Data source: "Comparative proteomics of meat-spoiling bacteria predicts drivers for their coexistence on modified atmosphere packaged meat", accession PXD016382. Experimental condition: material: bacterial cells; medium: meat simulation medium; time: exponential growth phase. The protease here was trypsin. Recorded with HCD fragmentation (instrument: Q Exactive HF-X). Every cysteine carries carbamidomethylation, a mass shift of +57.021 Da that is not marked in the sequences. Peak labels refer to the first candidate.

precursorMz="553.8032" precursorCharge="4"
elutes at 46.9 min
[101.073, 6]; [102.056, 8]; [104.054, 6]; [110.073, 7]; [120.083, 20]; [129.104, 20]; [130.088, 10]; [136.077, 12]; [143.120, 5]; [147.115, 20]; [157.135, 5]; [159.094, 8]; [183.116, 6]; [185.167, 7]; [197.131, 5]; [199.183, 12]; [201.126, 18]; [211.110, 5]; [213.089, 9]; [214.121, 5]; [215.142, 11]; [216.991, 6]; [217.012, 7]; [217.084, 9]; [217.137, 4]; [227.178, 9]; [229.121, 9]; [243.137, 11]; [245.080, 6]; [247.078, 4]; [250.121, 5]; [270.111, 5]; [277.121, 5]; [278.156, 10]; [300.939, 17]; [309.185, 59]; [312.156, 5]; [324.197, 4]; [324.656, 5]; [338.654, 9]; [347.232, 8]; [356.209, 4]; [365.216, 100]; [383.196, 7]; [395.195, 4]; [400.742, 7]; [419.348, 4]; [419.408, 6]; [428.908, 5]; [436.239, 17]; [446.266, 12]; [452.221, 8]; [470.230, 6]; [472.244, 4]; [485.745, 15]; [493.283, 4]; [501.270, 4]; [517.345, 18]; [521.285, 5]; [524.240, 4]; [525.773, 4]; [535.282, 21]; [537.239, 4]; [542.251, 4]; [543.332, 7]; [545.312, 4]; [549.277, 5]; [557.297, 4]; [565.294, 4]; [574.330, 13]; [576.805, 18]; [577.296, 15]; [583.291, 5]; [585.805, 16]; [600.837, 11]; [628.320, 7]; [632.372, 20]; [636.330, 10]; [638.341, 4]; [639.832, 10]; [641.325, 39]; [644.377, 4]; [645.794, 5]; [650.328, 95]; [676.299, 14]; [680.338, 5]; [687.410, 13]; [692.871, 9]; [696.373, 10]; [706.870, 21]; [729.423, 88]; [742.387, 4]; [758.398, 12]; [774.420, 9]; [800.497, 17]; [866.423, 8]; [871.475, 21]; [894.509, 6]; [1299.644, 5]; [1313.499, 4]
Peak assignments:
  147.12 y1 +K
  347.23 y3 +SI
  517.35 y5 +GL
  632.37 y6 +D
  729.42 y7 +P
  365.22 y7 2+
  227.18 b2 +IL
  493.28 b4 +EH
  758.40 b6 +QH
  485.75 b8 2+ +PD
  535.28 b9 2+ +V
  585.81 b10 2+ +T
  1299.64 b11 +E
  650.33 b11 2+
  706.87 b12 2+ +L
  742.39 b13 2+ +A
  129.10 y1-H2O
  130.09 y1-NH3
  356.21 y7-H2O 2+
  576.81 b10-H2O 2+
  577.30 b10-NH3 2+
  641.33 b11-H2O 2+
  199.18 a2
  183.12 internal-VT-H2O
  201.13 internal-VT
  213.09 internal-PD
  215.14 internal-LE-CO
  243.14 internal-LE
  270.11 internal-PDG
  383.20 internal-PDGL
  470.23 internal-PDGLS
  542.25 internal-PDVTE
  101.07 immonium Q
  102.06 immonium E
  110.07 immonium H
First choice: ILEHQHPDVTELAPDGLSIK (prob. 99%)
Formula: C98H158N26O32 | Calculated mass: 2211.1535 Da | Error: +13.6 ppm | Matched intensity: 56% | Source protein: DNA polymerase III subunit delta (holB, A0AAW9K3R7)